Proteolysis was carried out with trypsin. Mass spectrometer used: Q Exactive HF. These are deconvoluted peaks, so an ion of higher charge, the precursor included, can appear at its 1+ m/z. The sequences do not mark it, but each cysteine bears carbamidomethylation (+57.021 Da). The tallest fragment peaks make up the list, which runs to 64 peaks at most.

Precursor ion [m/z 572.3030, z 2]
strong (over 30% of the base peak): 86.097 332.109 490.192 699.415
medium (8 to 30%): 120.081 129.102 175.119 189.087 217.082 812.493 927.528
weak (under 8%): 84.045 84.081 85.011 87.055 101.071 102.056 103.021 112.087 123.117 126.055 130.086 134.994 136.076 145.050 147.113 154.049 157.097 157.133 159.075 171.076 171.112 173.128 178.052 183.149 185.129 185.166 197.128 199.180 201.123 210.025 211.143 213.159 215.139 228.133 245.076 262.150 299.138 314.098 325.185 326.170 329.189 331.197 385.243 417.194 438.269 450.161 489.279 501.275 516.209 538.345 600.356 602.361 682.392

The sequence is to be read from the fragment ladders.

The precursor m/z of 572.3030 at charge 2+ translates to a neutral mass of 1142.591 Da.

The y series is read from the C-terminus and starts from water plus a proton (19.018):
y1 175.119: +156.101 = R
y2 262.150: +87.031 = S
y4 489.279: +227.129 = a gap that fits A + R, or L/I + N, or Q + V (order open)
y5 602.361: +113.082 = L/I
y6 699.415: +97.054 = P
y7 812.493: +113.078 = L/I
y8 927.528: +115.035 = D
Subtract the last y ion from the whole peptide (MH+): 216.07 = a gap that fits D + T, or E + S (order open)

b-ion ladder, read starting at the N-terminus, from a single proton (1.007):
b2 217.082: +216.075 = a gap that fits D + T, or E + S (order open)
b3 332.109: +115.027 = D

The steps fix [216.075]DLPL[227.129]SR, where a mass stands for residues that they leave open. Read L as L or I.

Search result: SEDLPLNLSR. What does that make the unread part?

216.075: SE, 216.075 by calculation
227.129: NL, 227.127 by calculation
The peptide's calculated mass is 1142.593 Da.

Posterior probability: 99%
Fragment matches:
Imm-E-H2O 84.045
Imm-L/I 86.097
Imm-N 87.055
Imm-E 102.056
Imm-R-NH3 112.087
internal LS-CO 173.128
y1 175.119
internal LP-CO 183.149
a2 189.087
internal LS 201.123
internal LP 211.143
b2 217.082
internal LN 228.133
internal ED 245.076
y2 262.150
b3-H2O 314.098
internal PLN 325.185
internal DLP 326.170
b3 332.109
internal LPLN 438.269
y4 489.279
y5 602.361
y6-NH3 682.392
y6 699.415
y7 812.493
y8 927.528